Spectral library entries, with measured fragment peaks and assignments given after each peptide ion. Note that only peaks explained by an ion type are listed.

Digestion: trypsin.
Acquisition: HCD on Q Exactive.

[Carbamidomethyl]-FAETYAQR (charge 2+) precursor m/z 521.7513
74.061	119	immonium T
84.045	51	immonium E-H2O
101.071	34	immonium Q
102.055	41	immonium E
120.081	120	immonium F
136.076	43	immonium Y
175.119	129	y1
177.102	999	a1
205.098	82	b1
248.139	570	a2
276.135	192	b2
303.176	38	y2
374.214	85	y3
537.280	118	y4
638.325	270	y5
749.359	80	y6-H2O
767.367	588	y6
838.404	294	y7
Conf.: 85%

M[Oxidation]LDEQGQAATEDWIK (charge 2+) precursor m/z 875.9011
129.102	91	y1-H2O
130.086	111	y1-NH3
147.113	206	y1
159.091	115	immonium W
197.128	97	b2-CH4SO
233.132	950	a2
245.076	112	int(DE)
260.197	177	y2
261.127	642	b2
312.155	154	b3-CH4SO
358.140	105	b3-H2O
373.135	103	int(DEQ)
376.153	483	b3
441.197	116	b4-CH4SO
446.277	282	y3
505.196	358	b4
561.305	242	y4
633.254	214	b5
791.392	447	y6
843.906	103	precursor-CH4SO++
844.406	121	precursor-CH4SO++ M+1
862.430	507	y7
889.367	91	b8
933.466	685	y8
1044.500	111	y9-NH3
1061.518	200	y9
1118.547	999	y10
1229.582	245	y11-NH3
1246.605	280	y11
1375.644	268	y12
1473.647	97	y13-NH3
1490.674	419	y13
Conf.: 99%

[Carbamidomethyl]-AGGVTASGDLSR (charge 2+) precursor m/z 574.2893
86.097	810	immonium L/I
101.071	770	a1
158.092	296	a2
175.119	775	y1
186.087	710	b2
243.109	685	b3
375.237	180	y3
425.216	188	b5-H2O
547.283	193	y5
634.316	411	y6
705.353	446	y7
806.399	999	y8
905.463	237	y9
962.490	301	y10
1019.510	183	y11
Conf.: 85%